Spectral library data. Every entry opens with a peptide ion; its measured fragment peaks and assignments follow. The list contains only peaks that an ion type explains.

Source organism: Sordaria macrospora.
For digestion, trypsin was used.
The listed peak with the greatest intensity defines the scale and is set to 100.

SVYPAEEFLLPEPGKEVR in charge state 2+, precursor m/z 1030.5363
159.113 3 a2
169.097 3 b2-H2O
175.120 3 y1
187.108 5 b2
274.187 5 y2
298.140 10 int. PAE
332.162 3 b3-H2O
350.171 2 b3
427.183 13 int. PAEE
574.250 7 int. PAEEF
685.399 25 y6
687.333 11 int. PAEEFL
758.338 2 b7-H2O
814.446 3 y7
855.963 6 y15++
905.412 3 b8-H2O
911.495 100 y8
1024.580 27 y9
1036.507 2 b9
1137.664 15 y10
1284.733 13 y11
1413.778 7 y12
1414.781 8 y12 iso1
1542.813 4 y13
1613.850 4 y14
1710.920 4 y15
Posterior probability: 0.99

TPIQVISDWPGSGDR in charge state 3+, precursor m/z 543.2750
155.081 6 int. PG
159.092 77 imm. W
171.112 5 a2
175.119 17 y1
183.149 4 int. PI-CO
211.144 3 int. PI
228.133 7 int. QV
294.639 22 y6++
339.202 13 int. PIQ
341.219 3 int. IQV
414.161 3 int. PGSGD
434.199 15 y4
438.271 8 int. PIQV
440.251 15 b4
491.221 63 y5
511.324 4 a5
539.317 25 b5
551.354 4 int. PIQVI
570.263 5 y6-H2O
588.273 100 y6
652.404 9 b6
836.453 7 b8-H2O
854.464 17 b8
Posterior probability: 0.99